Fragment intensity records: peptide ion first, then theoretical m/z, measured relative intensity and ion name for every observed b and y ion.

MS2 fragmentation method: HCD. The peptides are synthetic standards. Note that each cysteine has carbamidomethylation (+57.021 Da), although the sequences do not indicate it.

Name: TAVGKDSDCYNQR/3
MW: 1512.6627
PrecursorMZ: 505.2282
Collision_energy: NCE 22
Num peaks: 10
173.092 30 b2+
272.160 3 b3+
370.661 1 y5++
417.220 4 y3+
580.284 3 y4+
593.251 2 y9++
621.762 33 y10++
671.296 100 y11++
706.815 10 y12++
740.314 2 y5+

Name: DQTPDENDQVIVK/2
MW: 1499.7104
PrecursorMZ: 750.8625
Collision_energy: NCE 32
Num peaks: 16
147.113 14 y1+
244.093 100 b2+
246.181 17 y2+
345.140 26 b3+
359.265 13 y3+
458.334 6 y4+
578.796 52 y10++
586.392 10 y5+
629.320 17 y11++
701.419 6 y6+
800.306 2 b7+
815.462 11 y7+
944.505 14 y8+
1059.532 16 y9+
1156.584 91 y10+
1257.632 14 y11+